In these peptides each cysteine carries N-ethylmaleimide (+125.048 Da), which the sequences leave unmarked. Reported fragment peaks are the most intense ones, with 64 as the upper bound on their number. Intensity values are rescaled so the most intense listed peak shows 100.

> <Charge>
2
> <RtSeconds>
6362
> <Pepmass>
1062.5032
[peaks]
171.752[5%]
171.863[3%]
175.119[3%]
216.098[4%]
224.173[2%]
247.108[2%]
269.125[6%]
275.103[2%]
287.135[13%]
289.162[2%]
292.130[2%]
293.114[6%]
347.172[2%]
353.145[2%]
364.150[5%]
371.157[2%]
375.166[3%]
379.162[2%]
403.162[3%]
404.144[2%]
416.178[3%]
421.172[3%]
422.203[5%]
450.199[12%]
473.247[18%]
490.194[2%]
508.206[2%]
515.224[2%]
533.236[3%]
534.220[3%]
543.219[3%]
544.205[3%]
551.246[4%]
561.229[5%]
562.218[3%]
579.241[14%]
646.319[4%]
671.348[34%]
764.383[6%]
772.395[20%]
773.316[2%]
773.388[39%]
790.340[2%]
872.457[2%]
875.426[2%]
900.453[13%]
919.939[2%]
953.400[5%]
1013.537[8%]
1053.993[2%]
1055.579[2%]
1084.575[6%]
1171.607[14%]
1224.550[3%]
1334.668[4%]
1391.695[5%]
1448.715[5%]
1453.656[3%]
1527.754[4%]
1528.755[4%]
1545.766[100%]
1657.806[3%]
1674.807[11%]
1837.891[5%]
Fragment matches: y1 = 175.119, internal SQ = 216.098, b3-H2O = 269.125, internal YE-H2O = 275.103, b3 = 287.135, y2 = 289.162, internal QY = 292.130, internal YE = 293.114, internal PGGY = 375.166, internal SQY = 379.162, internal QYE-H2O = 403.162, internal QYE = 421.172, a4 = 422.203, b4 = 450.199, y4 = 473.247, internal SQYE = 508.206, internal PGGYSA = 533.236, a5 = 551.246, b5-H2O = 561.229, b5-NH3 = 562.218, b5 = 579.241, y6 = 671.348, y15-H2O^2 = 764.383, y7 = 772.395, b8-NH3 = 773.316, y15^2 = 773.388, b8 = 790.340, y8 = 900.453, b9 = 953.400, y9 = 1013.537, precursor-NH3^2 = 1053.993, y10 = 1084.575, y11 = 1171.607, b12 = 1224.550, y12 = 1334.668, y13 = 1391.695, y14 = 1448.715, b14 = 1453.656, y15-H2O = 1527.754, y15-H2O M+1 = 1528.755, y15 = 1545.766, y16 = 1674.807
Proposed peptide: ASQYEPGGYSALQTPTPSNR
How sure: 99%
Lower-ranked matches: none close
Molecular formula: C91H138N26O33
Calculated mass: 2122.9920 Da
Cleavages seen: 15 of 19
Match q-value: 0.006
Protein: Karst, isoform E (kst, A8JNJ6)
Location: 28-47
Protein's organism: Drosophila melanogaster
Neutral mass: 2122.992 Da
Specificity: one end was not made by the enzyme

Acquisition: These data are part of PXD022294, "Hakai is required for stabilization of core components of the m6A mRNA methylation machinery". Source organism: Drosophila melanogaster. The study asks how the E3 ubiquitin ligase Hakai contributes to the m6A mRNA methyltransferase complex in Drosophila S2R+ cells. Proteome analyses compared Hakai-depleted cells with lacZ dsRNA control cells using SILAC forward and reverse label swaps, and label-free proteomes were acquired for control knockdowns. The sample: strain: S2R+; material: cells; genotype: control knockdown (lacZ dsRNA). Proteins were subjected to digestion with trypsin. Instrument: Q Exactive Plus, HCD.